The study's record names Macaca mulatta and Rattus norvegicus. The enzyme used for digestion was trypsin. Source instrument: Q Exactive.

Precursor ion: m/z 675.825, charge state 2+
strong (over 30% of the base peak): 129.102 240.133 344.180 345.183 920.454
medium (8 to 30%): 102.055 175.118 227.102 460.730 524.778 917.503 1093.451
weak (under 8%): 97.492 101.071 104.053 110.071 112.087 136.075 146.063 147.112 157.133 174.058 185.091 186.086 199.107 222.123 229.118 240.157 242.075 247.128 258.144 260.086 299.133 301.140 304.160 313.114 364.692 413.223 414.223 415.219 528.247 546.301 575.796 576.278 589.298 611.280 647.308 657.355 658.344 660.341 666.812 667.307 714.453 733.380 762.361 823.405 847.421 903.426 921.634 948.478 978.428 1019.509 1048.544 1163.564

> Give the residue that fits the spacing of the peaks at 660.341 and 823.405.
A residue mass of 163.063, that of tyrosine (Y), matches the observed gap of 163.064.

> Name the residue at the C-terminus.
R, that is, arginine.

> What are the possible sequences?
[Acetyl]-MEKPYNKNER 99%

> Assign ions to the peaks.
mz,ion
102.055,imm(E)
104.053,imm(M)
112.087,imm(R-NH3)
136.075,imm(Y)
146.063,a1
174.058,b1
175.118,y1
304.160,y2
460.730,y7++
524.778,y8++
528.247,b4
546.301,y4
589.298,y9++
660.341,y5
667.307,prec-NH3++
823.405,y6
903.426,y7-NH3
920.454,y7
1048.544,y8

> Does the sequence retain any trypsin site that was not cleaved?
missed=1; after K7.

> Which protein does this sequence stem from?
Transcription elongation factor A like 6 (TCEAL6, F6V1R2, Macaca mulatta), residues 1 to 10.